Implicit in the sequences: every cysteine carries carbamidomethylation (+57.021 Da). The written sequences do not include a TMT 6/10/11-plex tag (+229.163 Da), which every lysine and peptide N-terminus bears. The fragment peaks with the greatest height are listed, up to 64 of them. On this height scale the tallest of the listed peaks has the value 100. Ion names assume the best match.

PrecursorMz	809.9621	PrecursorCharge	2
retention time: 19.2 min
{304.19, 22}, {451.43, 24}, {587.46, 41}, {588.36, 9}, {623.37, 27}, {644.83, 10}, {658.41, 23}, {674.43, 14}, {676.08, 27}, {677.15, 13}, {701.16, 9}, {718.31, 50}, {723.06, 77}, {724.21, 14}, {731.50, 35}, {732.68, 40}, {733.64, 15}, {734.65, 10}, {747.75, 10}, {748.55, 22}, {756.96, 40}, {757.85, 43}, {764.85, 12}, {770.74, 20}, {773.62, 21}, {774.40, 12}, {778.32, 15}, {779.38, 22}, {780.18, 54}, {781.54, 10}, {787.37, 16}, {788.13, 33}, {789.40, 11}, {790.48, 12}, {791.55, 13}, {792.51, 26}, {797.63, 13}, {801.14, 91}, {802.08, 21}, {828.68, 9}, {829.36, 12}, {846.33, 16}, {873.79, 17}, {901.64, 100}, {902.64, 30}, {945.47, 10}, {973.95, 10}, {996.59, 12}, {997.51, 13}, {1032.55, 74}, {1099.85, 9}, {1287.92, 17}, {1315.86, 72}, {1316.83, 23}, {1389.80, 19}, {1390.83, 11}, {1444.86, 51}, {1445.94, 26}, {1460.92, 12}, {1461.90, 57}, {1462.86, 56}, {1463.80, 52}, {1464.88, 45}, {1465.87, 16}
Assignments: y2 304.19, y6 718.31, y7 846.33, y8 945.47, y9 1032.55, b1 587.46, b2 674.43, b3 773.62, b4 901.64, b6 1099.85, b8 1315.86, b8^2+ 658.41, b9 1444.86, b9^2+ 723.06, prec-18^2+ 801.14, b1 M+1 588.36, b4 M+1 902.64, b8 M+1 1316.83, b9 M+1 1445.94
Suggested sequence: KSVQPTSEER
Reliability: 99%
Could also be: n/a
Modified residues: only the fixed ones
Chemical formula: C63[13C]8H121N17[15N]2O23
Theoretical neutral mass: 1617.9092 Da
Share of listed intensity explained: 44%
Cleavages seen: 7 of 9
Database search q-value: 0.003
Protein match: Septin-9 (SEPTIN9, Q9UHD8)
Taxon: Homo sapiens
Precursor neutral mass: 1617.910 Da
Residues the ladder does not order: P5-T6, S7-E8

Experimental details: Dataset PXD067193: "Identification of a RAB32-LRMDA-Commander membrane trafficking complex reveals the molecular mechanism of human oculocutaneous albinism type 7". The sample was prepared from Homo sapiens. Sample conditions: material: GFP-trap pulldown from cultured cells; treatment: GFP-trap pull-down; method: TMT 10plex, high-pH fractionated, SPS-MS3, Proteome Discoverer result file. Proteins were digested with trypsin. Peptide fragmentation: CID. The fragment scans are low resolution (about ±0.5 m/z).